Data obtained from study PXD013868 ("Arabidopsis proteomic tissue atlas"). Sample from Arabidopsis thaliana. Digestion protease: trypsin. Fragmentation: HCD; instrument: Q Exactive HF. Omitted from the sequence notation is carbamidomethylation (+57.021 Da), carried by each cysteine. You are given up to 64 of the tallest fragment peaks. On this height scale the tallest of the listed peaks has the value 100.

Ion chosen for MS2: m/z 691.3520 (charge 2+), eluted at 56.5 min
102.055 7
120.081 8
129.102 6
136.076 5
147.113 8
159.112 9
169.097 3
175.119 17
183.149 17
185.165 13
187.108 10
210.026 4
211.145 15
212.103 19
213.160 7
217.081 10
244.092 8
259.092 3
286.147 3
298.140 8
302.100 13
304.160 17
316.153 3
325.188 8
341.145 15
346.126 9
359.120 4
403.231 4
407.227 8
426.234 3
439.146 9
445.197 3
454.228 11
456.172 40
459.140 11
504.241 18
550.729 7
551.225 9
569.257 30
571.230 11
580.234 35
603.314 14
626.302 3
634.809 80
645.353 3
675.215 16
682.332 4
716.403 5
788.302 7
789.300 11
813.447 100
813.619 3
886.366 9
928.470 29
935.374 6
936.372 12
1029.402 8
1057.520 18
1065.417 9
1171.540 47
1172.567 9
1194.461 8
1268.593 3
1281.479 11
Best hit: LPNEDPIVAEER, confident, 99%
Chemical formula: C59H96N16O22
Theoretical neutral mass: 1380.6885 Da
Precursor error: +0.7 ppm
Intensity explained: 65%
Backbone bonds with an ion: 10 of 11
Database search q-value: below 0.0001
Stretches of unproven order: A9-E10
Peak identities:
* 175.119 = y1
* 304.160 = y2
* 504.241 = y4
* 603.314 = y5
* 716.403 = y6
* 813.447 = y7
* 407.227 = y7²⁺
* 928.470 = y8
* 1057.520 = y9
* 1171.540 = y10
* 1268.593 = y11
* 634.809 = y11²⁺
* 211.145 = b2
* 325.188 = b3
* 454.228 = b4
* 569.257 = b5
* 286.147 = y2-H2O
* 626.302 = y11-NH3²⁺
* 183.149 = a2
* 426.234 = a4
* 185.165 = internal IV-CO
* 212.103 = internal PN
* 213.160 = internal IV
* 244.092 = internal NE
* 259.092 = internal EE
* 341.145 = internal PNE
* 359.120 = internal NED
* 456.172 = internal PNED
* 102.055 = Imm-E